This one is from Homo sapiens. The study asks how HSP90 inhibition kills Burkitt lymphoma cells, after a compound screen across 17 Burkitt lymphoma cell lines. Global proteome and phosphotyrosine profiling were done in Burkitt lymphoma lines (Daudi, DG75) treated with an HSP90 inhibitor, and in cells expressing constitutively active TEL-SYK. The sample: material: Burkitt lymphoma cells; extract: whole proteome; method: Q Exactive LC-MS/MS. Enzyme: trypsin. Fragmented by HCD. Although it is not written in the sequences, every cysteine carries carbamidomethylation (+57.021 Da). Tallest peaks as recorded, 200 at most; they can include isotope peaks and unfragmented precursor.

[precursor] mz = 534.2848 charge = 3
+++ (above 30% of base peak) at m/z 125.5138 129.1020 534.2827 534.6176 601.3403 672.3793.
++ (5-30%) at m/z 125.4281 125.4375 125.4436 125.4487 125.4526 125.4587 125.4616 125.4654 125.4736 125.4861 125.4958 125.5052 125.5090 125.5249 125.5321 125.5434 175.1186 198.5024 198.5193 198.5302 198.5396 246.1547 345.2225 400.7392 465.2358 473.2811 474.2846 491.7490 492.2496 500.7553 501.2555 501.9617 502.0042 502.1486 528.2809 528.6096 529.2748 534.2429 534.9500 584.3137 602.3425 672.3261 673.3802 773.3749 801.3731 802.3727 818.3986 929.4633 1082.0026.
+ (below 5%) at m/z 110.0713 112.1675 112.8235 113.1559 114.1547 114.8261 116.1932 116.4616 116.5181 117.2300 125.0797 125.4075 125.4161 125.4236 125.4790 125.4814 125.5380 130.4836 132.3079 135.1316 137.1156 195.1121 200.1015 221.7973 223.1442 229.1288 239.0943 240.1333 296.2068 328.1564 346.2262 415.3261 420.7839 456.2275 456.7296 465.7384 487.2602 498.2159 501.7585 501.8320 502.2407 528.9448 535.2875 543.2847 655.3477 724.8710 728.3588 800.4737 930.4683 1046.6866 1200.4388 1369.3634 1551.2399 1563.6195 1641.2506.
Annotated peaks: 175.1186 is y1 +R, 246.1547 is y2 +A, 345.2225 is y3 +V, 473.2811 is y4 +Q, 601.3403 is y5 +Q, 672.3793 is y6 +A, 800.4737 is y7 +K, 400.7392 is y7^2+, 543.2847 is b4, 672.3261 is b5 +E, 801.3731 is b6 +E, 929.4633 is b7 +K, 465.2358 is b7^2+, 500.7553 is b8^2+ +A, 229.1288 is y2-NH3, 584.3137 is y5-NH3, 655.3477 is y6-NH3, 728.3588 is y12-NH3^2+, 328.1564 is b5-NH3^2+, 456.2275 is b7-H2O^2+, 491.7490 is b8-H2O^2+, 773.3749 is a6, 528.2809 is precursor-H2O^3+, 534.2827 is precursor^3+, 346.2262 is y3 M+1, 456.7296 is b7-H2O^2+ M+1, 465.7384 is b7^2+ M+1, 474.2846 is y4 M+1, 492.2496 is b8-H2O^2+ M+1, 534.6176 is precursor^3+ M+1, 534.9500 is precursor^3+ M+2, 535.2875 is precursor^3+ M+3, 602.3425 is y5 M+1, 673.3802 is y6 M+1, 802.3727 is b6 M+1, 930.4683 is b7 M+1
Putative IDs:
#1 KREEEEKAQQVAR 99%
Calculated mass: 1599.8329 Da
Error: -0.2 ppm
Share of listed intensity explained: 49%
Cleavages seen: 9 of 12
Taxon: Homo sapiens
Residues whose order the peaks leave open: K1-E4